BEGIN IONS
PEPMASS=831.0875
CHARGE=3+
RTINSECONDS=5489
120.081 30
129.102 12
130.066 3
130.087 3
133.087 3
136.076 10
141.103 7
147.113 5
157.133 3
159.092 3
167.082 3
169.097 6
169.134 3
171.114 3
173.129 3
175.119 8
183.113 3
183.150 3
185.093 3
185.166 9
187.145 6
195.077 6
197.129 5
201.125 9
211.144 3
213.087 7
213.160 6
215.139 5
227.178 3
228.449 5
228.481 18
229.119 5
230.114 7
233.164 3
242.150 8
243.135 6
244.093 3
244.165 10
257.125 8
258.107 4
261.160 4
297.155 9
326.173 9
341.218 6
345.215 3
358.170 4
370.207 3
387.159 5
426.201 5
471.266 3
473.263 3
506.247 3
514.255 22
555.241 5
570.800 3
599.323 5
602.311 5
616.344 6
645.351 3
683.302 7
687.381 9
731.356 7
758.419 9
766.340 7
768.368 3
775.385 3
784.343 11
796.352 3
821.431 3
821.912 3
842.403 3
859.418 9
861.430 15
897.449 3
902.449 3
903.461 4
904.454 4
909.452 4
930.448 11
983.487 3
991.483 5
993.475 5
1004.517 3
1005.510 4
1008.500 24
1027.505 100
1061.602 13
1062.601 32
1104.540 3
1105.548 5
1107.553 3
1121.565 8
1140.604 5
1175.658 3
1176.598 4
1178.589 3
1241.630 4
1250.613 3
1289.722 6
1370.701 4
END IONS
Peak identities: y1 +K (147.113), y2 +P (244.165), y3 +T (345.215), y4 +Q (473.263), y5 +E (602.311), y6 +E (731.356), y7 +Q (859.418), y8 +A (930.448), y9 +P (1027.505), y9^2+ (514.255), y10 +L (1140.604), y10^2+ (570.800), y11 +T (1241.630), y12 +E (1370.701), b2 +VL (213.160), b3 +Q (341.218), b5 +QF (616.344), b6 +A (687.381), b7 +A (758.419), b8 +C (861.430), b9 +F (1008.500), b10 +L (1121.565), b11 +E (1250.613), y1-H2O (129.102), y1-NH3 (130.087), y7-NH3 (842.403), b5-NH3 (599.323), b9-NH3 (991.483), b10-NH3 (1104.540), a2 (185.166), PA-CO internal (141.103), PA internal (169.097), LP-CO internal (183.150), TL-CO internal (187.145), TL-H2O internal (197.129), LP internal (211.144), TL internal (215.139), QT internal (230.114), FL-CO internal (233.164), LQ internal (242.150), LE internal (243.135), QQ internal (257.125), QE internal (258.107), FL internal (261.160), PAQ internal (297.155), LQQ internal (370.207), PAQE internal (426.201), PAQEE internal (555.241), PAQEEQ internal (683.302), Imm-F (120.081), b10-NH3 13C (1105.548)
Peptide call: VLQQFAACFLETLPAQEEQTPK
Posterior probability: 99%
PTMs: none; Mass error: -2.3 ppm; Intensity explained: 63%; Bond coverage: 19 of 21; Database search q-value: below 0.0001; Protein's organism: Homo sapiens; Observed mass: 2490.241 Da

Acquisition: The sample was prepared from Homo sapiens. Experimental condition: strain: HEK-293T; material: nuclear extract; extract: mNeonGreen-Trap immunoprecipitation. Protease for the digest: trypsin. These are HCD spectra acquired on Orbitrap Exploris 480.